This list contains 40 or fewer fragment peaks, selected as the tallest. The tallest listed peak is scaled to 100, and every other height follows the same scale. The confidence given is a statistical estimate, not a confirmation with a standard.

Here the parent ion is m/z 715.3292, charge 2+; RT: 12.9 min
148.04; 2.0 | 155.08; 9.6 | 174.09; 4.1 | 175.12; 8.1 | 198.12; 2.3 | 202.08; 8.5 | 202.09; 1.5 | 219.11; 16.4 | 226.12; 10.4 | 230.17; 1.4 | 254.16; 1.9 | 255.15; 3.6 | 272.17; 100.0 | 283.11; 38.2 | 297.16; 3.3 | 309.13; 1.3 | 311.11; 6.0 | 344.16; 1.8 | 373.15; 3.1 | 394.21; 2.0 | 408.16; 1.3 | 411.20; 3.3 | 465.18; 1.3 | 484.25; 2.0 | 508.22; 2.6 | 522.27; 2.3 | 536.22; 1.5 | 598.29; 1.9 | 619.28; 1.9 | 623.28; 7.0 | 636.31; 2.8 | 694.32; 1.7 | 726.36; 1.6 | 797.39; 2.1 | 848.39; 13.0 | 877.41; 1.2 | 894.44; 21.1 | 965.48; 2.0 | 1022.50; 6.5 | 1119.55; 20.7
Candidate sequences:
* M[Oxidation]YPGAPAQNPDPR: 99%
PTMs: oxidation on M1
Monoisotopic mass: 1428.6456 Da
Matched intensity: 81%
Bond coverage: 10 of 12
Precursor neutral mass: 1428.644 Da
Annotation:
175.12 y1
272.17 y2
484.25 y4
598.29 y5
726.36 y6
797.39 y7
894.44 y8
965.48 y9
1022.50 y10
1119.55 y11
311.11 b2
408.16 b3
465.18 b4
536.22 b5
254.16 y2-H2O
255.15 y2-NH3
877.41 y8-NH3
344.16 b3-CH4SO
283.11 a2
508.22 a5
155.08 int(PG)
226.12 int(PGA)
297.16 int(PAQ)
394.21 int(PGAPA)
411.20 int(PAQN)
522.27 int(PGAPAQ)
623.28 int(PAQNPD)

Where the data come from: The sample was sourced from Chryseobacterium sp. P567. The protease used was trypsin. Instrument and fragmentation method: Orbitrap Exploris 480, HCD.